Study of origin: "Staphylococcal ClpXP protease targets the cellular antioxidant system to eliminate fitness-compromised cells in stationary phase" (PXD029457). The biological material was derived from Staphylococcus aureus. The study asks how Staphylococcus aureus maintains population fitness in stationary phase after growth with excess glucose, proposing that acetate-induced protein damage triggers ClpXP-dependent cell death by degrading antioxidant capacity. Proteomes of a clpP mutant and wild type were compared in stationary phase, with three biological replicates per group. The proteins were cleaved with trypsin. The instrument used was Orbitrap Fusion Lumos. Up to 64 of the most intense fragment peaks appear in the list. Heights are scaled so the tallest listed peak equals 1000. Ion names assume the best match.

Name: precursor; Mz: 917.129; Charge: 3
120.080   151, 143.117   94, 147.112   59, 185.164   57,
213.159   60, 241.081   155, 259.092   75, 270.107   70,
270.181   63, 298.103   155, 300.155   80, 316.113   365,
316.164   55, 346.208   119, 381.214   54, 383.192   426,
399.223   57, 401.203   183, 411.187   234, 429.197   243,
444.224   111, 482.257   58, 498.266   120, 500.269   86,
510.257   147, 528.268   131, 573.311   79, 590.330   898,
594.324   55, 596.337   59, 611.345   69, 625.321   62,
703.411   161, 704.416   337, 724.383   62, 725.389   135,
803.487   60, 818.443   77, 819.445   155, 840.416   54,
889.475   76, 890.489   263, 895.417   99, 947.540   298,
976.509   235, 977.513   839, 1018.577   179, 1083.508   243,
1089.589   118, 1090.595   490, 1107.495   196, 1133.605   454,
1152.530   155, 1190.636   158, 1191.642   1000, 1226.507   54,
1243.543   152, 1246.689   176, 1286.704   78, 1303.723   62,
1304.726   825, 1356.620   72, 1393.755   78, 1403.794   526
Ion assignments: y1 +K (147.112) | y7 (803.487) | y9 +GS (947.540) | y10 +A (1018.577) | y11 +D (1133.605) | y12 +I (1246.689) | y13 +F (1393.755) | b5 (498.266) | b6 +I (611.345) | b7 +N (725.389) | b8 +D (840.416) | b10 +NE (1083.508) | b11 +C[+57.0215] (1243.543) | b12 +L (1356.620) | b6-NH3 (594.324) | b11-NH3 (1226.507) | immonium F (120.080)
Assignment: IAANQINDNEC[+57.0215]LFIDAGSSTLELIK - 99%
Mods: carbamidomethylation on C11; Formula: C118H193N31O42S; Intensity explained: 19%; Neutral mass: 2748.365 Da
Another precursor seems to contribute: EEGIVLTISADLPFAQK (2+), giving b2 (259.092) | b3 (316.113) | y3 (346.208) | b4 (429.197) | b5 (528.268) | y5 (590.330) | y6 (703.411) | y7 (818.443) | y8 (889.475) | y9 (976.509) | y10 (1089.589) | y11 (1190.636) | y12 (1303.723)